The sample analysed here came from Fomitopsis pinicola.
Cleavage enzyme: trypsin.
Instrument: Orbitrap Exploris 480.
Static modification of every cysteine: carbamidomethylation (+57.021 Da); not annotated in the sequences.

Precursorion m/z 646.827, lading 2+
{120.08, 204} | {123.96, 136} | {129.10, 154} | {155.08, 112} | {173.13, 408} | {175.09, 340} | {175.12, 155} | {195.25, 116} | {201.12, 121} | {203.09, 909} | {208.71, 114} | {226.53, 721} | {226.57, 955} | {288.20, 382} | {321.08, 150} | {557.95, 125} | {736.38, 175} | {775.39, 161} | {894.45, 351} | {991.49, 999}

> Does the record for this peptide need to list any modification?
No, nothing to report.

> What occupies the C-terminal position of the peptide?
R = arginine.

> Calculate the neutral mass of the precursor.
In daltons, 1291.639, from (m/z − 1.00728) × 2.

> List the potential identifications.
{"MAVPGTFWDLR": "99%"}

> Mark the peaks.
991.49 [y8], 203.09 [b2], 288.20 [y2], 894.45 [y7], 175.09 [a2], 120.08 [imm F], 736.38 [y5], 175.12 [y1], 155.08 [internal PG]

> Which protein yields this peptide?
Oxidoreductase AflY (FOMPIDRAFT_1025427, S8FCW0, Fomitopsis schrenkii), residues 478 to 488.

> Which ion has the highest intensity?
Assignment for m/z 991.49: y8, i.e. the last 8 residues (PGTFWDLR), charge 1+.